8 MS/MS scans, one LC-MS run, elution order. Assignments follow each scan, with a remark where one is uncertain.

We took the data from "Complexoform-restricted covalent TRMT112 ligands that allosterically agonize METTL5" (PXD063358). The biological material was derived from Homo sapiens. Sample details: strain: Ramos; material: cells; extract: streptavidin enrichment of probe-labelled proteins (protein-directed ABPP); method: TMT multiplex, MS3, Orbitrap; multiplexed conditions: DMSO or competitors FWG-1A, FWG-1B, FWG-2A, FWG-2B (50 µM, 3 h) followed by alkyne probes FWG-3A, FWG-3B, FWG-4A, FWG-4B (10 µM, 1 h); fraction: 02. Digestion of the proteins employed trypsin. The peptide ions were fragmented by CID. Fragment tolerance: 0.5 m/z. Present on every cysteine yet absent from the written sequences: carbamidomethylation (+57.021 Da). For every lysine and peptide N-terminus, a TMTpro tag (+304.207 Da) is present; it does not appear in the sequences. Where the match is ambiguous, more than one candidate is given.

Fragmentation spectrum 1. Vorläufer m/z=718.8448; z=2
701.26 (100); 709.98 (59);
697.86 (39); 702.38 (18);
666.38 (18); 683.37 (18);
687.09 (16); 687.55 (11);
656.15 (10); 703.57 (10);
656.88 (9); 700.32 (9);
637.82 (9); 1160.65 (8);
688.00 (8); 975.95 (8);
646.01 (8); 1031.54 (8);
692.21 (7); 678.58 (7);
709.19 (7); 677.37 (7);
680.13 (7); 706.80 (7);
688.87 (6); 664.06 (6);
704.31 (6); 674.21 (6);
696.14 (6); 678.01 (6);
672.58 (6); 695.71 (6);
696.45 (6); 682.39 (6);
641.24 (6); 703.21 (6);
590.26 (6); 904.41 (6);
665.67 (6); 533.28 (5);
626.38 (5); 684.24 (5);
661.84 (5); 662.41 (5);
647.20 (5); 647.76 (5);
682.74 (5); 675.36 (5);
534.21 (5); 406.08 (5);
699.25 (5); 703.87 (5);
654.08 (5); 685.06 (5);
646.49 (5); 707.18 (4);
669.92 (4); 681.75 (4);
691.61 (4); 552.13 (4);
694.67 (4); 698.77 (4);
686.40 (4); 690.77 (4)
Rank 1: EVSGPEGAEGGGS
Est. probability: 90%
Could also be: n/a
Mods: only the fixed ones
Explained peaks:
406.08,y(5)
533.28,b(2)
677.37,b(4)
709.98,p-H2O++
904.41,y(11)
1031.54,b(8)
1160.65,b(9)

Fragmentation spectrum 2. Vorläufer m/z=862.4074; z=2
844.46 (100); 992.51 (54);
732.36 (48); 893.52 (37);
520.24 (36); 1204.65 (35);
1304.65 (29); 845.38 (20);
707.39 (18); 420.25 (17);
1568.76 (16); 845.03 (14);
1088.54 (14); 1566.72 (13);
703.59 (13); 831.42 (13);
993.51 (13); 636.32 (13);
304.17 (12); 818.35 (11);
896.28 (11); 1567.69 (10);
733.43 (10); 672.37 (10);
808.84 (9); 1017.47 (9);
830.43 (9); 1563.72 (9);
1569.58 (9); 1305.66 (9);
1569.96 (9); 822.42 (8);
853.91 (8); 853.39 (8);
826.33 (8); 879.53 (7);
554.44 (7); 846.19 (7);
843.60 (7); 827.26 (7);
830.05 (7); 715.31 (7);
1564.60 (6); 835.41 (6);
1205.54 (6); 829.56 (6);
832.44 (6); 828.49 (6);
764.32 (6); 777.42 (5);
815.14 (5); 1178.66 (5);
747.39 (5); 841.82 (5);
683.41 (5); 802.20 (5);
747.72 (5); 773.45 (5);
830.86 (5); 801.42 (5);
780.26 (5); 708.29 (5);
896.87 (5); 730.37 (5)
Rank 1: DSEAWVPDSEER
Est. probability: 99%
Could also be: n/a
Mods: only the fixed ones
Explained peaks:
304.17,y(2)
420.25,b(1)
520.24,y(4)
636.32,b(3)
707.39,b(4)
708.29,b(4) 13C
715.31,y(6)-NH3
732.36,y(6)
733.43,y(6) 13C
831.42,y(7)
832.44,y(7) 13C
853.39,p-H2O++
893.52,b(5)
992.51,b(6)
993.51,b(6) 13C
1017.47,y(8)
1088.54,y(9)
1204.65,b(8)
1205.54,b(8) 13C
1304.65,y(11)
1305.66,y(11) 13C

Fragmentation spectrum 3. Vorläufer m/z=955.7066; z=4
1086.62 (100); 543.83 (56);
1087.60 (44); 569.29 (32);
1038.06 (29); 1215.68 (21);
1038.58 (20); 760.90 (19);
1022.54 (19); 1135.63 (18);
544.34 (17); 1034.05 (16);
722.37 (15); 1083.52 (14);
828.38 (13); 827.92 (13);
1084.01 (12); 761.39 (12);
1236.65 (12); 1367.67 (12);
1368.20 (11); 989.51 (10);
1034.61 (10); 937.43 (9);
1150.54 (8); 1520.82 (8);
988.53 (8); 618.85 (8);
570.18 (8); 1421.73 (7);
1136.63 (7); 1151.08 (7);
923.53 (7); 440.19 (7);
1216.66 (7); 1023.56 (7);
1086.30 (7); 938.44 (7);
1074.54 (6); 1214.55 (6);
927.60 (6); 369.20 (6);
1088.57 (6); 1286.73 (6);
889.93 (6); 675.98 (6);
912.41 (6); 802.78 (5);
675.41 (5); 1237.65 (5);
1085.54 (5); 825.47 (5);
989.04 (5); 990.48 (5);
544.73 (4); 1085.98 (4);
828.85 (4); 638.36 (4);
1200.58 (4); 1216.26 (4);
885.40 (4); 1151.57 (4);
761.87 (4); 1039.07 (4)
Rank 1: GTTEDDVLTGQVEEQCVPAAEAEPPAVSETTER
Est. probability: 90%
Could also be: n/a
Mods: only the fixed ones
Explained peaks:
543.83,y(10)++
675.41,b(4)-H2O
722.37,y(6)
760.90,b(12)++
828.38,y(16)++
923.53,b(6)
989.51,y(9)
990.48,y(9) 13C
1022.54,b(7)
1023.56,b(7) 13C
1034.05,b(16)++
1074.54,b(17)-H2O++
1083.52,b(17)++
1086.30,y(20)++
1086.62,y(10)
1087.60,y(10) 13C
1135.63,b(8)
1136.63,b(8) 13C
1150.54,y(21)++
1215.68,y(11)
1236.65,b(9)
1237.65,b(9) 13C
1286.73,y(12)
1367.67,b(23)++
1421.73,b(11)
1520.82,b(12)

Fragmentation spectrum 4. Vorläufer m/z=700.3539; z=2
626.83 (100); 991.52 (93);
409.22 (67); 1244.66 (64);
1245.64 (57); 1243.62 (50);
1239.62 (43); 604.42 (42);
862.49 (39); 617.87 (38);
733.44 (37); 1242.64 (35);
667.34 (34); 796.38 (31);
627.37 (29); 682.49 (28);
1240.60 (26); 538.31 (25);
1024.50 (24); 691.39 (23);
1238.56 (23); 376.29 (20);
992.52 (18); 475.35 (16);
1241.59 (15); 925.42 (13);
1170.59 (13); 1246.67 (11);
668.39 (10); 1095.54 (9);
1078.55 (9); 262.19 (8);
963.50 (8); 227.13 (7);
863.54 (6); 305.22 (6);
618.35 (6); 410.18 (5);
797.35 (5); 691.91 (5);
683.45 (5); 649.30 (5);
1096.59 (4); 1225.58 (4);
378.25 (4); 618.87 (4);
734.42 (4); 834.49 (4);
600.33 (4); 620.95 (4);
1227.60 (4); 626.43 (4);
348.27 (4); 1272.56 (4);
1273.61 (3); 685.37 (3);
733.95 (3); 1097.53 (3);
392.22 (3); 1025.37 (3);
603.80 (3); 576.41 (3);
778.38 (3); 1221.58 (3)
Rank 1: AVEEEESRF
Est. probability: 99%
Could also be: n/a
Mods: only the fixed ones
Explained peaks:
305.22,y(2)-NH3
348.27,a(1)
376.29,b(1)
392.22,y(3)-NH3
409.22,y(3)
410.18,y(3) 13C
475.35,b(2)
538.31,y(4)
576.41,a(3)
604.42,b(3)
617.87,b(8)++
649.30,y(5)-H2O
667.34,y(5)
668.39,y(5) 13C
691.39,p-H2O++
733.44,b(4)
778.38,y(6)-H2O
796.38,y(6)
797.35,y(6) 13C
834.49,a(5)
862.49,b(5)
863.54,b(5) 13C
925.42,y(7)
963.50,a(6)
991.52,b(6)
992.52,b(6) 13C
1024.50,y(8)
1025.37,y(8) 13C
1078.55,b(7)

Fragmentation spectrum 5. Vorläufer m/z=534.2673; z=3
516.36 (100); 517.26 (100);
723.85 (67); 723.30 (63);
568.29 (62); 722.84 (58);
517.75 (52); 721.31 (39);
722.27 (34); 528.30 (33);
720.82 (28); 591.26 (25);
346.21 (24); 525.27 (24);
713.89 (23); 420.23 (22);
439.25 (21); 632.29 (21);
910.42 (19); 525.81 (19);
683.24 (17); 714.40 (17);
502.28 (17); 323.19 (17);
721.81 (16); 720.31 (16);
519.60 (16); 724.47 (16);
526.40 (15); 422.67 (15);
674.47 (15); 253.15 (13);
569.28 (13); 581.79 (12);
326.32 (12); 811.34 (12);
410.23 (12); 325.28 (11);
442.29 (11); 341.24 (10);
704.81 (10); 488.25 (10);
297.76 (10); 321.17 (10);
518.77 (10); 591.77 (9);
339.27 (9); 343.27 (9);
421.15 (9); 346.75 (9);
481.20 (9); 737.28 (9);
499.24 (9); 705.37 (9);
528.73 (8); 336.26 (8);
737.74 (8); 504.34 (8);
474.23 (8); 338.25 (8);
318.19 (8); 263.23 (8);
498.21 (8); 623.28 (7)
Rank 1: DRDVQDETYR
Est. probability: 99%
Could also be: n/a
Mods: only the fixed ones
Explained peaks:
321.17,y(2)-NH3
338.25,y(2)
346.21,b(3)++
420.23,b(1)
439.25,y(3)
517.75,b(6)++
528.30,p-H2O+++
568.29,y(4)
569.28,y(4) 13C
581.79,b(7)++
591.26,y(9)++
623.28,b(8)-H2O++
632.29,b(8)++
683.24,y(5)
713.89,b(9)++
811.34,y(6)
910.42,y(7)

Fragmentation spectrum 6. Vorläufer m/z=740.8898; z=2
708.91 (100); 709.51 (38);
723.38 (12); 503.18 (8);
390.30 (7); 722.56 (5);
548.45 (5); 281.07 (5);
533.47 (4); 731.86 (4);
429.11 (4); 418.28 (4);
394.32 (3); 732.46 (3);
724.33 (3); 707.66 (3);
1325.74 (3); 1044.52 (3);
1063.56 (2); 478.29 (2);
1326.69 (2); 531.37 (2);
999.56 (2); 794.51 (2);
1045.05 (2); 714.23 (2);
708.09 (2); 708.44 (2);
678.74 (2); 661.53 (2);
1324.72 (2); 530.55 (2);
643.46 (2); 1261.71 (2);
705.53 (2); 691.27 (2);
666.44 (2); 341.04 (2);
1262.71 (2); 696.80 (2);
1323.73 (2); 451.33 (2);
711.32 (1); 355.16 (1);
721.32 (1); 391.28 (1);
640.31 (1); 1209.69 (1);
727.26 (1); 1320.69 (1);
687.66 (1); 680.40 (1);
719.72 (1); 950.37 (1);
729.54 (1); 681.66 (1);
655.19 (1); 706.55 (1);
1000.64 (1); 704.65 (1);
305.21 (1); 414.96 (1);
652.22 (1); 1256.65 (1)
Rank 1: IIM(+15.99)CAWNPR
Est. probability: 90%
Could also be: n/a
Mods: oxidation on M3
Explained peaks:
390.30,a(1)
418.28,b(1)
503.18,a(2)
531.37,b(2)
731.86,p-H2O++
1063.56,y(8)

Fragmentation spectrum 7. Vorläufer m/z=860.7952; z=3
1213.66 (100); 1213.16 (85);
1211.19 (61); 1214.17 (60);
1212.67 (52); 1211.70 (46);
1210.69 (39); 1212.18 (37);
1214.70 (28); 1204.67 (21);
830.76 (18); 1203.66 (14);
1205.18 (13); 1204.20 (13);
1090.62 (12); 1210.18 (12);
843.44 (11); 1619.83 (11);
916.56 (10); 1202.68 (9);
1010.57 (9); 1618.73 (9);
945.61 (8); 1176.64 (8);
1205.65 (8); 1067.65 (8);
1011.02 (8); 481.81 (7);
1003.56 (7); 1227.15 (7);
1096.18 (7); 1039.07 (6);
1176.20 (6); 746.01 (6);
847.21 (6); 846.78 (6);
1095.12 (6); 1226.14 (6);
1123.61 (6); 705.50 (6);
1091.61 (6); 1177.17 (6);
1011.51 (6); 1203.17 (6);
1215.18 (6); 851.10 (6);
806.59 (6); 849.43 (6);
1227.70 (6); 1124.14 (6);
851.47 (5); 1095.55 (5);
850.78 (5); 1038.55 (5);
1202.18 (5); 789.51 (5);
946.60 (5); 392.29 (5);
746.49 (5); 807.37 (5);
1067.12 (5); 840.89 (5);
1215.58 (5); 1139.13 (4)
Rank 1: SISLTRPGSSSLSSGPNSILCR
Est. probability: 90%
Could also be: n/a
Mods: only the fixed ones
Explained peaks:
392.29,b(1)
481.81,b(6)++
705.50,b(4)
746.01,b(12)++
806.59,b(5)
916.56,y(8)
945.61,b(6)-NH3
946.60,b(6)-NH3 13C
1003.56,y(9)
1010.57,b(18)++
1038.55,y(20)++
1067.12,b(19)++
1090.62,y(10)
1091.61,y(10) 13C
1095.12,y(21)++
1123.61,b(20)++
1618.73,y(16)
1619.83,y(16) 13C

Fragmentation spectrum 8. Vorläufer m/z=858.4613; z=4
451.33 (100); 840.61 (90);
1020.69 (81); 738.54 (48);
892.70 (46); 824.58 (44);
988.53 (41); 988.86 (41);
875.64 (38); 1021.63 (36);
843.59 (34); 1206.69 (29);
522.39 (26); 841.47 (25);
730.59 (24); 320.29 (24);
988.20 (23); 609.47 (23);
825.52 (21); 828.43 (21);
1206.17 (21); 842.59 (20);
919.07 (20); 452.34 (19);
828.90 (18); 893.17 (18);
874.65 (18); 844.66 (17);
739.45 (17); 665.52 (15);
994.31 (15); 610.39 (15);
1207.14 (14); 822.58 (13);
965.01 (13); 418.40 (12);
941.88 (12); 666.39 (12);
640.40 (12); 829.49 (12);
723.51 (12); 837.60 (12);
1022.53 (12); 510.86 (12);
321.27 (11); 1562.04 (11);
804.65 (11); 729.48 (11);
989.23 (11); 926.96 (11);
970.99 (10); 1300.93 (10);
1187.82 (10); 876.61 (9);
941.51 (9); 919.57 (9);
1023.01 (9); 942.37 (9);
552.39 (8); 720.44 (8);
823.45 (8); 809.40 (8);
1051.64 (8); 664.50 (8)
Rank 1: ASFITPVPGGVGPMTVAMLM(+15.99)QSTVESAK
Est. probability: 35%
Could also be: ASFITPVPGGVGPM(+15.99)TVAMLMQSTVESAK (prob. 30%); ASFITPVPGGVGPMTVAM(+15.99)LMQSTVESAK (prob. 25%)
Too few site-determining ions to place the modification firmly.
Explained peaks for the first candidate:
451.33,y(1)
452.34,y(1) 13C
522.39,y(2)
609.47,y(3)
723.51,b(4)
738.54,y(4)
739.45,y(4) 13C
824.58,b(5)
825.52,b(5) 13C
837.60,y(5)
1020.69,b(7)
1021.63,b(7) 13C
1023.01,y(16)++
1206.17,y(21)++